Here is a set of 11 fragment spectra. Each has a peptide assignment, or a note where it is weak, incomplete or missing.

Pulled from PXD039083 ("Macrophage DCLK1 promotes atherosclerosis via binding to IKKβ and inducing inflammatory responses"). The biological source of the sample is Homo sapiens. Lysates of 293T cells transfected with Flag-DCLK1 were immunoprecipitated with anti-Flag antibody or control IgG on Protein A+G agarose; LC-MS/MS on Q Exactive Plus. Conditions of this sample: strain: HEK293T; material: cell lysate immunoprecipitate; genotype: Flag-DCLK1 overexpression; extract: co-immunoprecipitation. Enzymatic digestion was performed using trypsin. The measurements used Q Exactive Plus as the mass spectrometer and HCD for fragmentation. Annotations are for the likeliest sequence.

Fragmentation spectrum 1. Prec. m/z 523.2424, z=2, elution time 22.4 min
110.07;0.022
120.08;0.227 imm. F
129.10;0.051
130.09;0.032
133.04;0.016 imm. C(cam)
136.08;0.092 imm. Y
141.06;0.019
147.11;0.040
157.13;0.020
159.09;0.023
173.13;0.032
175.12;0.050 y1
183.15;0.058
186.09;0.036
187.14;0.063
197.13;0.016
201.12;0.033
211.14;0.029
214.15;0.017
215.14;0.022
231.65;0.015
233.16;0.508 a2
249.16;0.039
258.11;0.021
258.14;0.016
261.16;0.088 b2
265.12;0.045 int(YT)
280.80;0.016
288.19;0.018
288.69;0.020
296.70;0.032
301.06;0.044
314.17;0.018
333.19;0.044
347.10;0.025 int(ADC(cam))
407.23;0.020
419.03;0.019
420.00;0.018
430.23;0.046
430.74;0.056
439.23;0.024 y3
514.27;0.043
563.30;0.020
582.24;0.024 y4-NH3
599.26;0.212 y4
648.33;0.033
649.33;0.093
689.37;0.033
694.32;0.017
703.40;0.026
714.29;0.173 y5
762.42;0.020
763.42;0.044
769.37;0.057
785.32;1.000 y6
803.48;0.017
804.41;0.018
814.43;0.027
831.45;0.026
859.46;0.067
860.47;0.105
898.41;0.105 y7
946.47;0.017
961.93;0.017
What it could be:
* FIADC(cam)YTR, probability 99%

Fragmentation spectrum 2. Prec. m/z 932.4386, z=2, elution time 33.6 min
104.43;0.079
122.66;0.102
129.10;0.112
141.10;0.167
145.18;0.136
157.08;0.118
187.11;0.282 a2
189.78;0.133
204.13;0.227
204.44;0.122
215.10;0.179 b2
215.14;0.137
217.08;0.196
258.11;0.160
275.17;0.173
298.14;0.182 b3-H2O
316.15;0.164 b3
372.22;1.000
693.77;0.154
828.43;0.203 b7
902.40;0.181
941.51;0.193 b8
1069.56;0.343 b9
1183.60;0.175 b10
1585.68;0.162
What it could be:
* DVTLENRLQNM(ox)EVTDA, probability 90%

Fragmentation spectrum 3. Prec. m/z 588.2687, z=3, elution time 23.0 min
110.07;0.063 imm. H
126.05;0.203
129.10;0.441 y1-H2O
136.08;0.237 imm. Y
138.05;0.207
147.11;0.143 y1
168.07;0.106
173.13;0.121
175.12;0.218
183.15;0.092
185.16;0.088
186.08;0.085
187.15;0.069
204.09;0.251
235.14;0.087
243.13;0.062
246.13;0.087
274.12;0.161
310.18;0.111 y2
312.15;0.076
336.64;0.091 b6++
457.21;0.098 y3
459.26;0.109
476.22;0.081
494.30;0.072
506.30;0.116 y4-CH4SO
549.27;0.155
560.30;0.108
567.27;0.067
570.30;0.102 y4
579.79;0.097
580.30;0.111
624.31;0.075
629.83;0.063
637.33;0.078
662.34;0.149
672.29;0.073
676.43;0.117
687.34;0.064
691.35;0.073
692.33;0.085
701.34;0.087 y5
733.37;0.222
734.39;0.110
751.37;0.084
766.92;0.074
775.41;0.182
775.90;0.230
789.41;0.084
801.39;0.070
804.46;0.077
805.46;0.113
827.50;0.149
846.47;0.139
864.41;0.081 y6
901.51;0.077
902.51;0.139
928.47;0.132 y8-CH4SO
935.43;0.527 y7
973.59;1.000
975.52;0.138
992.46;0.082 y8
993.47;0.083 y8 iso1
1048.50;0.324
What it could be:
* M(ox)SGKHDVGAYMLM(ox)YK, probability 98%

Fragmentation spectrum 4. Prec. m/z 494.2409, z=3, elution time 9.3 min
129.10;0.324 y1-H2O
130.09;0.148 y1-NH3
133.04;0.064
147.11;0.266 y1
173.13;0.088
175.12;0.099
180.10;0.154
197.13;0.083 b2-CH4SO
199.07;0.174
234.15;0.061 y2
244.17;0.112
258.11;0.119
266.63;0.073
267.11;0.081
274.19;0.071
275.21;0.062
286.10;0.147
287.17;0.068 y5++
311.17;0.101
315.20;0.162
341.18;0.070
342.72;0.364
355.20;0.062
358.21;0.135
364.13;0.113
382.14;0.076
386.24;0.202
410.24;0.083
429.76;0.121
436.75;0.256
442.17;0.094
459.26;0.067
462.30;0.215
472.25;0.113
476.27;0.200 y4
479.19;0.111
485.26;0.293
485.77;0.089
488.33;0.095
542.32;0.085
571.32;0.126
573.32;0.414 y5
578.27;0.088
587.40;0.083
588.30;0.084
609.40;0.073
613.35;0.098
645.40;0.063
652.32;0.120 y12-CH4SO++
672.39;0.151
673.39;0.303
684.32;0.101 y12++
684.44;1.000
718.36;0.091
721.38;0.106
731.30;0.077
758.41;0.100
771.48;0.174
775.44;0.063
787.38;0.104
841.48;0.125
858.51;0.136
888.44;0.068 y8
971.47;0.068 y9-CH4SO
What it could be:
* IM(ox)GKM(ox)EADPELSK, probability 90%

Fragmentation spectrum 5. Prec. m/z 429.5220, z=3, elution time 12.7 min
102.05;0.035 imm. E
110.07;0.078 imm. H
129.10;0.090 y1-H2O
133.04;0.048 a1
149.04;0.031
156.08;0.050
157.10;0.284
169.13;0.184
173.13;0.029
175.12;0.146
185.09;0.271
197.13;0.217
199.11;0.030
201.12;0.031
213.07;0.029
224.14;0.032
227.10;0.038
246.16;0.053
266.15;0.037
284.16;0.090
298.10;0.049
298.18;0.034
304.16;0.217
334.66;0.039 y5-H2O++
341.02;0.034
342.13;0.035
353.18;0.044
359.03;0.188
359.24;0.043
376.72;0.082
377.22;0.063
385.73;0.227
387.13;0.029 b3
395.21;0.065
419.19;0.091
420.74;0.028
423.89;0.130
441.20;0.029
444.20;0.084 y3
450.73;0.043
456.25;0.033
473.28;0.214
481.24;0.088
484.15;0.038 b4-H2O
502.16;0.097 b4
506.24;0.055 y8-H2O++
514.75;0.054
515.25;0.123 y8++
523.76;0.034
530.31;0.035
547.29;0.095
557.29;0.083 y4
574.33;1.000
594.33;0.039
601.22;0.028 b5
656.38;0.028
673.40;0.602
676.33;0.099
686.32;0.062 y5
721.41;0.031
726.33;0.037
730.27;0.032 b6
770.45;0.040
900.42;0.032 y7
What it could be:
* C(cam)PEDVELC(cam)HK, probability 90%

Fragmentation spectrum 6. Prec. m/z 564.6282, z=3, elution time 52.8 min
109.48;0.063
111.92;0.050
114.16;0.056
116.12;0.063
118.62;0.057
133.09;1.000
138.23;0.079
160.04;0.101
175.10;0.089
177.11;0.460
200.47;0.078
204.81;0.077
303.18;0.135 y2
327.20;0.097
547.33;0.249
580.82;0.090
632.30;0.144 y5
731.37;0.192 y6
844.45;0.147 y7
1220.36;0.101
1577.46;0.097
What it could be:
* ELITM(ox)MLLVDVDQR, probability 45%
* ELITMM(ox)LLVDVDQR, probability 45%
Localization is not certain.

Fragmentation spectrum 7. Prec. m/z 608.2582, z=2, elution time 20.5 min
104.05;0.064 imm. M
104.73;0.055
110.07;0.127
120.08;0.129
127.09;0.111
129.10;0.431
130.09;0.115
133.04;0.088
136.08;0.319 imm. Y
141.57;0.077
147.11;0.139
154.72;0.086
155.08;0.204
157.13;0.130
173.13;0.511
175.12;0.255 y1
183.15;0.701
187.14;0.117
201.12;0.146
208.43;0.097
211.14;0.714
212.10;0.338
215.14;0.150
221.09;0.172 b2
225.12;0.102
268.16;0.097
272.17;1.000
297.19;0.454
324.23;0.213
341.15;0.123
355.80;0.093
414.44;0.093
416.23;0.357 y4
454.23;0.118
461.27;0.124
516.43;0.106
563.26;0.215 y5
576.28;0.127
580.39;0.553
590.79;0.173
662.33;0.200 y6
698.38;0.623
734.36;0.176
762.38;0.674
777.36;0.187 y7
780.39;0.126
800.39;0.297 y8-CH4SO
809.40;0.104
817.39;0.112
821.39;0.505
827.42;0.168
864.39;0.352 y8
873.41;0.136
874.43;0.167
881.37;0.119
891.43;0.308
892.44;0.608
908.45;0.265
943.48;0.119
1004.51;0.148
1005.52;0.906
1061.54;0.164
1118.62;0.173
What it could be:
* YGMSDVM(ox)PSGR, probability 90%

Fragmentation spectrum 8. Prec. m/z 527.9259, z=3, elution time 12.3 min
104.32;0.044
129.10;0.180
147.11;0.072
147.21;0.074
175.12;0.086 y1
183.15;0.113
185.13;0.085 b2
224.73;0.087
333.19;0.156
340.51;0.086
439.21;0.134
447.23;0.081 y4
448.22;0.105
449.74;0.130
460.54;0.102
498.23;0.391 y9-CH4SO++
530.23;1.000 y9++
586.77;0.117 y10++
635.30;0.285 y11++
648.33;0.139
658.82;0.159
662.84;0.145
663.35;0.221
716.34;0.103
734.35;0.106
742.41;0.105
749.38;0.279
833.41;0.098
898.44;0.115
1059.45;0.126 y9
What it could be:
* LAQPLPM(ox)AHC(cam)ANSR, probability 90%

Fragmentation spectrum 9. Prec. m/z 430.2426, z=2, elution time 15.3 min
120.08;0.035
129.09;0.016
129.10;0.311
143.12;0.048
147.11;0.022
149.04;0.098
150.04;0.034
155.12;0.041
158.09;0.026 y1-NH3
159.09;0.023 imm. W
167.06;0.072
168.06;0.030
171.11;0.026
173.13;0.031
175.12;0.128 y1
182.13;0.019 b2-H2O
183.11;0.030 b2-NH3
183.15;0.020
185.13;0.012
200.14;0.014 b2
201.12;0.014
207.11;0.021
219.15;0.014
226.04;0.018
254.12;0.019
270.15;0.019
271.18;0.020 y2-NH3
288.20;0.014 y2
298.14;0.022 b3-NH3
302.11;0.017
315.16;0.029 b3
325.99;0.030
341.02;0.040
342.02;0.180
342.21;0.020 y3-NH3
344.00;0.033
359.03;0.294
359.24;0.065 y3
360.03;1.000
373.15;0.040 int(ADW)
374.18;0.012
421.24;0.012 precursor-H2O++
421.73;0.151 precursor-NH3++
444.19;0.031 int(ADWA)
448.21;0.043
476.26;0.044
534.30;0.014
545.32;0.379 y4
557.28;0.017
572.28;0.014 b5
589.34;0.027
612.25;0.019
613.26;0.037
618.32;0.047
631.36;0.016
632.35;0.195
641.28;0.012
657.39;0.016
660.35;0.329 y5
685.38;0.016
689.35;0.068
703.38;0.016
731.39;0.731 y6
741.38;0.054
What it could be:
* KADWALR, probability 99%

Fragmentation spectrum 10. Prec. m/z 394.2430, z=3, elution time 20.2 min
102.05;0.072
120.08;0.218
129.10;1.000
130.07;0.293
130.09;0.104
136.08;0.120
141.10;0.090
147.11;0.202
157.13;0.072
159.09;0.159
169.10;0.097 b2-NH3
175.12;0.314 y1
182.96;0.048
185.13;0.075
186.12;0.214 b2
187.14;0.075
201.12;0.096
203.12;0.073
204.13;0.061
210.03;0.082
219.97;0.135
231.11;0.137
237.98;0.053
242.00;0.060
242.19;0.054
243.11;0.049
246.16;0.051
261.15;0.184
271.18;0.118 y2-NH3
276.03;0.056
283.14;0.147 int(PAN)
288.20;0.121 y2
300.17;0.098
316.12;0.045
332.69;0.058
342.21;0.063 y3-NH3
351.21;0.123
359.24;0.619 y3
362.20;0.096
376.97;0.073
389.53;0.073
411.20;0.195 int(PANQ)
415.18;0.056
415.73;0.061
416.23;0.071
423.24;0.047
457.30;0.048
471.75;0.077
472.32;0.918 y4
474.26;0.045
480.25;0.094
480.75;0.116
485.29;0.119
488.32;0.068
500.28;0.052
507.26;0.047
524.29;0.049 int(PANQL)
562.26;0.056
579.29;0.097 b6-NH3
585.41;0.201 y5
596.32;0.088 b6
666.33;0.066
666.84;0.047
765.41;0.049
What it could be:
* GKPANQLLALR, probability 99%

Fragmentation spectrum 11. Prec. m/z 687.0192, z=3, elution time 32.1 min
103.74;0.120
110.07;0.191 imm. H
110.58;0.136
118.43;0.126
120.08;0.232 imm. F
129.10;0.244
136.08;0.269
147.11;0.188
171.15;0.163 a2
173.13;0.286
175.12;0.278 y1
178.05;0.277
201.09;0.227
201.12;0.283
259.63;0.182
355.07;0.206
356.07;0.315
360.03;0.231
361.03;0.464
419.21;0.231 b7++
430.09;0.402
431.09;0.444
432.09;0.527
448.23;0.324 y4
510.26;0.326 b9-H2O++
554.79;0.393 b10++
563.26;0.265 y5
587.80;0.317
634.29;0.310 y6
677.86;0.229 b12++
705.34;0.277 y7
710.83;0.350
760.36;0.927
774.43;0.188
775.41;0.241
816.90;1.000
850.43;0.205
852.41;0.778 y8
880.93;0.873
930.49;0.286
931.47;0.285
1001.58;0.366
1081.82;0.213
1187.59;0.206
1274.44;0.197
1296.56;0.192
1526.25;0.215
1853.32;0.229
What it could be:
* VVDTRHEVTAVFAADAMAR, probability 90%